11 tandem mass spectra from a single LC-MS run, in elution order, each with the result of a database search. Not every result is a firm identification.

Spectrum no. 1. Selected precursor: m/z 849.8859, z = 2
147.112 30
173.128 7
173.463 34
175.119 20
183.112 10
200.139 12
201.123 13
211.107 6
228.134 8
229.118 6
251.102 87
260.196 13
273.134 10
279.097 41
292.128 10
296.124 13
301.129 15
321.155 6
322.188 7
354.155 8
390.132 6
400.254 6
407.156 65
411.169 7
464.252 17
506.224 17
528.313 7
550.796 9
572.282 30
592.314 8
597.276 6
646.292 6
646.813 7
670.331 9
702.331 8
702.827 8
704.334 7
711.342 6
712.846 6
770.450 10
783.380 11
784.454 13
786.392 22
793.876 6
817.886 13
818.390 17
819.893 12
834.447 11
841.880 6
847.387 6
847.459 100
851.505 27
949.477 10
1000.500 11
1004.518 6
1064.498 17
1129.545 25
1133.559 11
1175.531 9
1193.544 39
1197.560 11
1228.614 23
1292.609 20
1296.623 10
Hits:
1. DYQVEDDNKQGM[Oxidation]IK (0.99)
Theoretical neutral mass: 1697.7567 Da | Matched intensity: 56%
What each peak is: 147.112 [y1] | 260.196 [y2] | 464.252 [y4] | 592.314 [y5] | 834.447 [y7] | 949.477 [y8] | 1064.498 [y9] | 1193.544 [y10] | 597.276 [y10 2+] | 1292.609 [y11] | 646.813 [y11 2+] | 279.097 [b2] | 407.156 [b3] | 506.224 [b4] | 400.254 [y4-CH4SO] | 528.313 [y5-CH4SO] | 770.450 [y7-CH4SO] | 1000.500 [y9-CH4SO] | 1129.545 [y10-CH4SO] | 1175.531 [y10-H2O] | 1228.614 [y11-CH4SO] | 702.331 [y12-NH3 2+] | 390.132 [b3-NH3] | 251.102 [a2] | 817.886 [precursor-CH4SO 2+] | 200.139 [int(QV-CO)] | 201.123 [int(VE-CO)] | 211.107 [int(VE-H2O)] | 228.134 [int(QV)] | 229.118 [int(VE)] | 292.128 [int(YQ)] | 702.827 [y12-NH3 2+ 13C] | 818.390 [precursor-CH4SO 2+ 13C]

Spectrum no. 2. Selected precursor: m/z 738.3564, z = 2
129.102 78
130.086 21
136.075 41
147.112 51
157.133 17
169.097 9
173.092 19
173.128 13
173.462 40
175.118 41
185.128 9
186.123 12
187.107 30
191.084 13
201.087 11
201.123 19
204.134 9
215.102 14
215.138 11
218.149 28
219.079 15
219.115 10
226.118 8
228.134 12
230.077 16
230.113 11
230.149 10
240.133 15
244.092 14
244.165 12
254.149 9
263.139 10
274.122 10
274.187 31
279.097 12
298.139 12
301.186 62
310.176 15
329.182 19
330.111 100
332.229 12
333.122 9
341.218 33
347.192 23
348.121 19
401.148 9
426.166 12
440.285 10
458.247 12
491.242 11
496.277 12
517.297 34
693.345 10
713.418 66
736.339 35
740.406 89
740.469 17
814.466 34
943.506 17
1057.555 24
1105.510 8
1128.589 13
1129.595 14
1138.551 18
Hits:
1. EAM[Oxidation]ANETPVGLEAK (0.99)
Theoretical neutral mass: 1474.6974 Da | Matched intensity: 44%
What each peak is: 147.112 [y1] | 218.149 [y2] | 347.192 [y3] | 517.297 [y5] | 713.418 [y7] | 814.466 [y8] | 943.506 [y9] | 1057.555 [y10] | 1128.589 [y11] | 201.087 [b2] | 348.121 [b3] | 129.102 [y1-H2O] | 130.086 [y1-NH3] | 201.123 [y2-NH3] | 329.182 [y3-H2O] | 330.111 [b3-H2O] | 401.148 [b4-H2O] | 173.092 [a2] | 254.149 [int(PVG)] | 333.122 [int(M[Oxidation]AN)] | 496.277 [int(PVGLE)] | 1129.595 [y11 13C]

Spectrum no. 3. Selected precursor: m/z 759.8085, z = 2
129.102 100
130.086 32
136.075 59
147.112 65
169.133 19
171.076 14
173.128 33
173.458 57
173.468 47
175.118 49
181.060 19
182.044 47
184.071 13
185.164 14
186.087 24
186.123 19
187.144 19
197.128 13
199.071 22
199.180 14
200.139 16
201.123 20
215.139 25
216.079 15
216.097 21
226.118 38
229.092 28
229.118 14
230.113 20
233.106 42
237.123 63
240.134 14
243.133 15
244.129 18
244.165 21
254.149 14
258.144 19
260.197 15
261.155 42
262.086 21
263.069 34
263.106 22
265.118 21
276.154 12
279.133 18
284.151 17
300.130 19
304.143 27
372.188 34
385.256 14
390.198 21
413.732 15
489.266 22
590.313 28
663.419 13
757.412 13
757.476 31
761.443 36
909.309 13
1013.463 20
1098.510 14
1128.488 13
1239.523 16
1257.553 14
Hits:
1. DM[Oxidation]QDM[Oxidation]EFTVENK (0.99)
Theoretical neutral mass: 1517.6014 Da | Matched intensity: 28%
What each peak is: 147.112 [y1] | 261.155 [y2] | 390.198 [y3] | 489.266 [y4] | 590.313 [y5] | 1013.463 [y8] | 1128.488 [y9] | 263.069 [b2] | 129.102 [y1-H2O] | 130.086 [y1-NH3] | 244.129 [y2-NH3] | 372.188 [y3-H2O] | 1239.523 [y10-NH3] | 199.071 [b2-CH4SO]

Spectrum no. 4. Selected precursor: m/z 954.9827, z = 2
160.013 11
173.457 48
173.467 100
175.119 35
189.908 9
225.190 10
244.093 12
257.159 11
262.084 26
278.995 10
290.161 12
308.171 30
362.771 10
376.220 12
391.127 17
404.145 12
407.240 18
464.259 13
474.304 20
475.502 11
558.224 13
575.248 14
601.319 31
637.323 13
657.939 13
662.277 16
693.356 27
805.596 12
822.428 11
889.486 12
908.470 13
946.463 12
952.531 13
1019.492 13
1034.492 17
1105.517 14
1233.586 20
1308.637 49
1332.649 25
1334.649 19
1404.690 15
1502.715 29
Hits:
1. GLHVGHPEGYTATDIVSR (0.90)
Theoretical neutral mass: 1907.9490 Da | Matched intensity: 30%
What each peak is: 175.119 [y1] | 474.304 [y4] | 1308.637 [y12] | 1502.715 [y14] | 308.171 [b3] | 407.240 [b4] | 464.259 [b5] | 601.319 [b6] | 290.161 [b3-H2O] | 946.463 [precursor-NH3 2+]

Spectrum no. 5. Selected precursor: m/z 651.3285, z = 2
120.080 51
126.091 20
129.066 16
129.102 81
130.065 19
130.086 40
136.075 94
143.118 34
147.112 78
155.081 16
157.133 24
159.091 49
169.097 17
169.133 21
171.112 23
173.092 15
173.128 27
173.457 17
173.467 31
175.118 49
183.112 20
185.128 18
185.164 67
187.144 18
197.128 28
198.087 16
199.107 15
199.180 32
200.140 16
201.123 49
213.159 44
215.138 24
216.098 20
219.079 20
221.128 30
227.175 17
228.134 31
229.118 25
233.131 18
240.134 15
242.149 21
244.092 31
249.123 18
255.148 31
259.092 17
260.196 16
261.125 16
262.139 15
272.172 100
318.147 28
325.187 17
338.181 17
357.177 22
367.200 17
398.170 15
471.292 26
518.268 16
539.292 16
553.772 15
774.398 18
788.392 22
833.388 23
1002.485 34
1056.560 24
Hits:
1. WLDVDAANAQAK (0.90)
Theoretical neutral mass: 1300.6412 Da | Matched intensity: 27%
What each peak is: 147.112 [y1] | 788.392 [y8] | 1002.485 [y10] | 129.102 [y1-H2O] | 130.086 [y1-NH3] | 200.140 [y2-H2O] | 201.123 [y2-NH3] | 272.172 [a2] | 357.177 [int(VDAA)] | 159.091 [W immonium]

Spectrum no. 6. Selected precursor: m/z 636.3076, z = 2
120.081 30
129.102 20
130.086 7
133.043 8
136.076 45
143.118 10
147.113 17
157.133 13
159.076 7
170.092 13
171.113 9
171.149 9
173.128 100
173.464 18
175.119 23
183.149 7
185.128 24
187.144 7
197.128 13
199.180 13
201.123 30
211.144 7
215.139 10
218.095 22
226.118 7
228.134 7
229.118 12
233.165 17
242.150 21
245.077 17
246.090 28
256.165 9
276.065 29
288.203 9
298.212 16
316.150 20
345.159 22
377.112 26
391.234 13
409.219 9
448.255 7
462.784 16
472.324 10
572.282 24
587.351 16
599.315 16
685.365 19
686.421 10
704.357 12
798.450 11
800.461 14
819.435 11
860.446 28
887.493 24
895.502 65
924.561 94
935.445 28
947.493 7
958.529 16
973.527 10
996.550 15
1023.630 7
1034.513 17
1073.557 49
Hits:
1. C[Carbamidomethyl]DTPLIYYAR (0.99)
Theoretical neutral mass: 1270.6016 Da | Matched intensity: 22%
What each peak is: 175.119 [y1] | 409.219 [y3] | 572.282 [y4] | 685.365 [y5] | 798.450 [y6] | 895.502 [y7] | 448.255 [y7 2+] | 996.550 [y8] | 276.065 [b2] | 377.112 [b3] | 133.043 [a1] | 136.076 [Y immonium]

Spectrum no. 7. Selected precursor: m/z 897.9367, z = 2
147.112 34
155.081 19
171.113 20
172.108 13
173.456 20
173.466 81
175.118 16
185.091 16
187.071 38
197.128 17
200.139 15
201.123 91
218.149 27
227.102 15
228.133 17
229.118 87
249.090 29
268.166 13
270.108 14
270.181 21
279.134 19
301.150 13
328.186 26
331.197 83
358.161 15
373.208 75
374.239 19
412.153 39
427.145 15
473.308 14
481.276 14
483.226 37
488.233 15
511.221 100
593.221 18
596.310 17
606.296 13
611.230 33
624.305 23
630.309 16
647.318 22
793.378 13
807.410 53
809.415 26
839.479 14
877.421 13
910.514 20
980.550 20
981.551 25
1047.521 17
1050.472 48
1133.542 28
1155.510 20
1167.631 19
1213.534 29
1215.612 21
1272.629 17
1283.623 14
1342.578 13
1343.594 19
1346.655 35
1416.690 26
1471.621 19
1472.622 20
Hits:
1. [Gln->pyro-Glu]-QEGETTWAAEHVVGVAK (0.90)
Theoretical neutral mass: 1793.8584 Da | Matched intensity: 16%
What each peak is: 147.112 [y1] | 218.149 [y2] | 374.239 [y4] | 473.308 [y5] | 980.550 [y10] | 427.145 [b4] | 200.139 [y2-H2O] | 201.123 [y2-NH3] | 611.230 [b6-H2O] | 270.108 [a3]

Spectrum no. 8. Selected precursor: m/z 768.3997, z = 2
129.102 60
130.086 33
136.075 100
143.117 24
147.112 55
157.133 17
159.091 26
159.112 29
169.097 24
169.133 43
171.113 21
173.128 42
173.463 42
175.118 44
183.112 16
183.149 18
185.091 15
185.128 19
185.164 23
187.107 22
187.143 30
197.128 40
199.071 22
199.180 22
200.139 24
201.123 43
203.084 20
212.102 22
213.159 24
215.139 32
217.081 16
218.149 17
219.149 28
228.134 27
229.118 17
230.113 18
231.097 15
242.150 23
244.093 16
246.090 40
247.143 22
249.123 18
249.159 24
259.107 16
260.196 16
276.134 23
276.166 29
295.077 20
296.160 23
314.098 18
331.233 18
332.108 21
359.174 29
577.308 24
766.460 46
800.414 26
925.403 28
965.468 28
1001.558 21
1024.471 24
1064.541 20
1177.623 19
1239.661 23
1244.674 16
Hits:
1. MNILVLNC[Carbamidomethyl]GSSSLK (0.45)
2. MNILVINC[Carbamidomethyl]GSSSLK (0.45)
What each peak is, taking the likeliest candidate: 147.112 [y1] | 260.196 [y2] | 965.468 [y9] | 1064.541 [y10] | 1177.623 [y11] | 246.090 [b2] | 359.174 [b3] | 129.102 [y1-H2O] | 130.086 [y1-NH3]

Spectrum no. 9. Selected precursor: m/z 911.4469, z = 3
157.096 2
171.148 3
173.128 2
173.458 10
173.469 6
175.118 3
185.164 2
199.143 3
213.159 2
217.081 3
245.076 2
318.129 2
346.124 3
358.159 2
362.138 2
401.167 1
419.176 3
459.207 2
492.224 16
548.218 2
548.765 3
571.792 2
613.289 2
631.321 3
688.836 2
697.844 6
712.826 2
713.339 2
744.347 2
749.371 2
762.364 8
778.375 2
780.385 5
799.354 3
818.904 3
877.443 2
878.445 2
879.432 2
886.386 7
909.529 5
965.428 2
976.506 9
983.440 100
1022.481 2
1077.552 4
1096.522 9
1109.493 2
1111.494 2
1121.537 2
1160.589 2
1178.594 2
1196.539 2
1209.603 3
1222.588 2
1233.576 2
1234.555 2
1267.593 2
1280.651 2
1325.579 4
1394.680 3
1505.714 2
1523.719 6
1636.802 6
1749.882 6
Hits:
1. VVSEIHDPVTTTDELIPSGETSSYR (0.99)
Theoretical neutral mass: 2731.3188 Da | Matched intensity: 79%
What each peak is: 175.118 [y1] | 613.289 [y5] | 799.354 [y7] | 886.386 [y8] | 983.440 [y9] | 492.224 [y9 2+] | 1096.522 [y10] | 548.765 [y10 2+] | 1209.603 [y11] | 1267.593 [y23 2+] | 199.143 [b2] | 780.385 [b7] | 877.443 [b8] | 976.506 [b9] | 1077.552 [b10] | 1178.594 [b11] | 1394.680 [b13] | 697.844 [b13 2+] | 1523.719 [b14] | 762.364 [b14 2+] | 1636.802 [b15] | 818.904 [b15 2+] | 1749.882 [b16] | 965.428 [y9-H2O] | 1160.589 [b11-H2O] | 631.321 [b12-H2O 2+] | 688.836 [b13-H2O 2+] | 1505.714 [b14-H2O] | 171.148 [a2] | 217.081 [int(SE)] | 245.076 [int(DE)] | 318.129 [int(TTD)] | 346.124 [int(TDE)] | 358.159 [int(DEL)] | 419.176 [int(TTTD)] | 459.207 [int(TDEL)] | 878.445 [b8 13C]

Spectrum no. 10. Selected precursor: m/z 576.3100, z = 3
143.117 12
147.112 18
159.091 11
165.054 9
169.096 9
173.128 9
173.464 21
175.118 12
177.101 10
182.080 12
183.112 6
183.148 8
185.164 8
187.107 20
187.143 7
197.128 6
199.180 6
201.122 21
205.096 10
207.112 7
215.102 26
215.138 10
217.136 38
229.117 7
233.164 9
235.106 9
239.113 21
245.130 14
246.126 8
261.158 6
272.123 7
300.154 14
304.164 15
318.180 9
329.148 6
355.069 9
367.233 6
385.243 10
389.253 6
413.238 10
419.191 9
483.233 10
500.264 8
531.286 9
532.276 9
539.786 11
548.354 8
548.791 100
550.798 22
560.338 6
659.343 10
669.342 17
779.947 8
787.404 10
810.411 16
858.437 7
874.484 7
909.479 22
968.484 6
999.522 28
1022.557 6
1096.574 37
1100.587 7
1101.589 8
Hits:
1. VDVGFLPPDGYVLAHK (0.90)
Theoretical neutral mass: 1725.9090 Da | Matched intensity: 34%
What each peak is: 147.112 [y1] | 999.522 [y9] | 500.264 [y9 2+] | 1096.574 [y10] | 548.791 [y10 2+] | 215.102 [b2] | 539.786 [y10-H2O 2+] | 187.107 [a2] | 272.123 [int(DVG)] | 304.164 [int(VGF)] | 318.180 [int(GFL)] | 419.191 [int(DVGF)]

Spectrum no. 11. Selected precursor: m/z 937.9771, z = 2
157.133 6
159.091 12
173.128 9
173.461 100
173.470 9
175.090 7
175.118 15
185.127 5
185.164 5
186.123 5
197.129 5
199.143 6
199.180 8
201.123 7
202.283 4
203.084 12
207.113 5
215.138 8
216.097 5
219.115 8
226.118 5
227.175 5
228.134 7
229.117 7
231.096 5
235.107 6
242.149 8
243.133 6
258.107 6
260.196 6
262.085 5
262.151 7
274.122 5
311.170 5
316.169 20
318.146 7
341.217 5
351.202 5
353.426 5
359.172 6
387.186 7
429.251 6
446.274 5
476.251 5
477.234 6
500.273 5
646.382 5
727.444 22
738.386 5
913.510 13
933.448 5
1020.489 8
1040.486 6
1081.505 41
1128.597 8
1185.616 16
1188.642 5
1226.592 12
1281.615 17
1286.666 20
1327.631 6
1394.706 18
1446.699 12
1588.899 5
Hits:
1. AMILC[Carbamidomethyl]TGSQGEPLAALSR (0.99)
Theoretical neutral mass: 1873.9390 Da | Matched intensity: 26%
What each peak is: 175.118 [y1] | 262.151 [y2] | 446.274 [y4] | 727.444 [y7] | 913.510 [y9] | 1128.597 [y11] | 1185.616 [y12] | 1286.666 [y13] | 1446.699 [y14] | 203.084 [b2] | 316.169 [b3] | 429.251 [b4] | 175.090 [a2]

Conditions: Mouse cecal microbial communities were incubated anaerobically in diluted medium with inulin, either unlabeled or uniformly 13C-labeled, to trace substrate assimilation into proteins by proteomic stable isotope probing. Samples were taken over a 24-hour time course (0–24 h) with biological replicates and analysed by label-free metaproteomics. Digestion protease: trypsin. Instrument used: Orbitrap Fusion. Fragmentation used: HCD.